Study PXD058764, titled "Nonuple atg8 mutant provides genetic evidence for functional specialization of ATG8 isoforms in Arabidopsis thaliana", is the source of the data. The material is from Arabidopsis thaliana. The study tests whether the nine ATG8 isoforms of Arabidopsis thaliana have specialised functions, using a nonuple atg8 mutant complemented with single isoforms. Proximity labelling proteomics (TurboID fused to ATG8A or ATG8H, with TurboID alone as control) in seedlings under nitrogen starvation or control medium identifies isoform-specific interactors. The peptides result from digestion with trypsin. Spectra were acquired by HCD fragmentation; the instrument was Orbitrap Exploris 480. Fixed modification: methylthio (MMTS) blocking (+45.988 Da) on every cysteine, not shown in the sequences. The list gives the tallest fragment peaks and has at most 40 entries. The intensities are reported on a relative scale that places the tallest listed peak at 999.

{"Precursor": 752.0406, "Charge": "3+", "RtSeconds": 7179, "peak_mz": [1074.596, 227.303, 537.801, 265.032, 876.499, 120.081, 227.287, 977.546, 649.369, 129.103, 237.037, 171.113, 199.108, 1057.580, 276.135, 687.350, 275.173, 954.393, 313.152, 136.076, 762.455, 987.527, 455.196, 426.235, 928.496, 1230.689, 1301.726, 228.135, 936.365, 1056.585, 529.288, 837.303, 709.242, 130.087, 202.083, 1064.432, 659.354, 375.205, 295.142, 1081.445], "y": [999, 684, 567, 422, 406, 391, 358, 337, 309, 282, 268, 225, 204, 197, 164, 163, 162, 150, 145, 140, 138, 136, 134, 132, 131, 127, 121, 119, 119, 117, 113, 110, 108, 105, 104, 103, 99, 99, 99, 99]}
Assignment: DCLSNFQVAGVPTNINFLQK (0.99)
Modifications: only the fixed ones
Elemental formula: C99H156N26O30S2
Calculated monoisotopic mass: 2253.0922 Da
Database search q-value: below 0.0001
Neutral mass: 2253.100 Da
Order not shown by the fragments: D1-C2, L3-V8, N16-L18, Q19-K20
Peak assignments:
1074.596,y9
537.801,y9++
265.032,b2
876.499,y7
120.081,immonium F
977.546,y8
649.369,y5
129.103,y1-H2O
237.037,a2
171.113,int(VA)
199.108,int(PT)
1057.580,y9-NH3
276.135,int(FQ)
687.350,int(PTNINF)
275.173,y2
313.152,int(PTN)
762.455,y6
426.235,int(PTNI)
1230.689,y11
1301.726,y12
228.135,int(QV)
936.365,b8-NH3
1056.585,y9-H2O
529.288,y9-NH3++
709.242,b6-NH3
130.087,y1-NH3
202.083,int(SN)
375.205,int(FQV)
295.142,int(PTN-H2O)
1081.445,b10